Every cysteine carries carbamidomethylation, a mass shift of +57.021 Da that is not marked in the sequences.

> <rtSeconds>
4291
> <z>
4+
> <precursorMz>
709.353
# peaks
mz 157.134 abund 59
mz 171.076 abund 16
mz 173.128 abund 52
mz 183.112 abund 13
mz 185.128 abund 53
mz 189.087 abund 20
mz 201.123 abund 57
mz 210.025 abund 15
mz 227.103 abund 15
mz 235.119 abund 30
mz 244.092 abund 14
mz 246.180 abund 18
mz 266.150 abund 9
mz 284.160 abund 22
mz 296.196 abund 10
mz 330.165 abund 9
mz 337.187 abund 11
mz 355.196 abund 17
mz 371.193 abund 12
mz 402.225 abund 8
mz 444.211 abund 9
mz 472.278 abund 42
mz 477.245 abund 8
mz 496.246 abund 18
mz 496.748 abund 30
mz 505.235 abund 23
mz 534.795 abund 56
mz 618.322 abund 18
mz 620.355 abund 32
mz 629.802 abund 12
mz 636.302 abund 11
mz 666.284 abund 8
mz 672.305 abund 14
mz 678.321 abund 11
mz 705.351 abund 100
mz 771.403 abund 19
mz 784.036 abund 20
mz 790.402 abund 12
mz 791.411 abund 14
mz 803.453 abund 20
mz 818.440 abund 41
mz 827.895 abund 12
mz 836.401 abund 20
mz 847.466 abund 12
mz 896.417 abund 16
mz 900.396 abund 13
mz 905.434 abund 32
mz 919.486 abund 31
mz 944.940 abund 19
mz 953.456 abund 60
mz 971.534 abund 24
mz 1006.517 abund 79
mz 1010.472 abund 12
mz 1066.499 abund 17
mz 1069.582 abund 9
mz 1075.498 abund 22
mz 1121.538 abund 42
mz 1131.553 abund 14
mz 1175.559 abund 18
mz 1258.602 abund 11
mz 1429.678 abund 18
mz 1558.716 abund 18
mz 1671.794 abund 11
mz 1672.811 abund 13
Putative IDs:
  LATSLSLENPHIEGNHDSTISLNTDR (99%)
Modifications: none; Elemental formula: C118H192N36O45; Monoisotopic mass: 2833.3842 Da; Share of listed intensity explained: 64%; Backbone bonds with an ion: 15 of 25; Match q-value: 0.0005; Measured neutral mass: 2833.383 Da; Residues whose order the peaks leave open: L1-A2, T3-S6, L7-E8, P10-H11, G14-N15, N23-R26
Annotated peaks:
157.134 a2
171.076 internal TS-H2O
173.128 internal SL-CO
183.112 internal SL-H2O
185.128 b2
189.087 internal TS
201.123 internal SL
235.119 internal PH
244.092 internal EN
330.165 internal SLE
355.196 b4-H2O
444.211 internal SLEN
477.245 internal PHIE
505.235 y4
618.322 y5
629.802 y11++
678.321 y12-NH3++
705.351 y6
818.440 y7
827.895 y15-NH3++
836.401 y15++
896.417 y16-NH3++
919.486 y8
944.940 y17-NH3++
953.456 y17++
1006.517 y9
1010.472 y18++
1066.499 y19-NH3++
1121.538 y10
1131.553 y20++
1258.602 y11
1429.678 y13
1558.716 y14
1671.794 y15
1672.811 y15 isotope

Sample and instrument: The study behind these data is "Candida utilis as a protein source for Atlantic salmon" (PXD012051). Taxon: Salmo salar. The sample: material: blood plasma. Peptides were generated by digestion with trypsin. Instrument of acquisition: Q Exactive.